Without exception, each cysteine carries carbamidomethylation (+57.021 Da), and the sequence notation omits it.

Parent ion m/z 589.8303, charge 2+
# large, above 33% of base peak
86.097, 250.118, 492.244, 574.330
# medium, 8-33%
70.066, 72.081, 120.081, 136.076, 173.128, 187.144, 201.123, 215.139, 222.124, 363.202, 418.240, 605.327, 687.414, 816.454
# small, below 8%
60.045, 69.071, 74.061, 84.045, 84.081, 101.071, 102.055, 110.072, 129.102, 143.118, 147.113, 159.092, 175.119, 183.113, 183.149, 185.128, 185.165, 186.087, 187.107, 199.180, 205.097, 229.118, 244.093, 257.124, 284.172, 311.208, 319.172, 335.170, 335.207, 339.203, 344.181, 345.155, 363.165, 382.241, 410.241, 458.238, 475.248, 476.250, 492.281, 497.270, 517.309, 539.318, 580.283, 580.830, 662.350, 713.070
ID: KYAEEAAKLR
Probability correct: 0.75
Lower-ranked matches: none of these [0.25]
Precursor neutral mass: 1177.646 Da
Peaks accounted for:
- imm(L/I), 86.097
- b4, 492.244
- b3, 363.202
- y6, 687.414
- imm(Y), 136.076
- y7, 816.454
- imm(E), 102.055
- a3, 335.207
- y1, 175.119
- imm(E-H2O), 84.045
- imm(K-NH3), 84.081

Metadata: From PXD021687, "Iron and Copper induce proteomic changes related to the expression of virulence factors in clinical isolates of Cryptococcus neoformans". Taxonomy: Cryptococcus neoformans VNI. Sample details: strain: clinical isolate 2807 (VNI); material: cytoplasmic protein extract of yeast cells; medium: minimal medium. Digestion of the proteins employed trypsin. Instrument of acquisition: Q Exactive HF.